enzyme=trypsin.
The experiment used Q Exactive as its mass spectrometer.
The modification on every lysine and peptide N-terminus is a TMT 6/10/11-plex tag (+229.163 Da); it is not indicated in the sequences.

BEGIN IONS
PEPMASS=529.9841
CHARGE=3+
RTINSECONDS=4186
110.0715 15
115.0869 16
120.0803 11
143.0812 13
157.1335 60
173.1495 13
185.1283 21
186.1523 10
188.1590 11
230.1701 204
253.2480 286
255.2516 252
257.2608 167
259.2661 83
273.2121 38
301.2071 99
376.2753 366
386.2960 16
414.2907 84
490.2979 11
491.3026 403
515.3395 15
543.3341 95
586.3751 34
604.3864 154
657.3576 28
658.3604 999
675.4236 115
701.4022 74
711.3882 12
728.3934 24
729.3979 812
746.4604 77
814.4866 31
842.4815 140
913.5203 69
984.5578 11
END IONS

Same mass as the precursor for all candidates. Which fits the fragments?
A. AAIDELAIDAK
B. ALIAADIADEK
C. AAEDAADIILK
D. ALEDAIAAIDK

D (ALEDAIAAIDK). Matching b and y ions: 7 for A, 3 for B, 2 for C and 13 for D.

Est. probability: 99%
Peaks accounted for:
ion	m/z
b4	658.36
b5	729.40
y2	491.30
y1	376.28
whole tag	230.17
y3	604.39
b6	842.48
y4	675.42
b1	301.21
b3	543.33
b2	414.29
y5	746.46
a5	701.40
b7	913.52
int AI-CO	157.13
a1	273.21
y3-H2O	586.38
a6	814.49
int AI	185.13
a2	386.30
int AA-CO	115.09
a3	515.34
int AA	143.08
b5-H2O	711.39
b8	984.56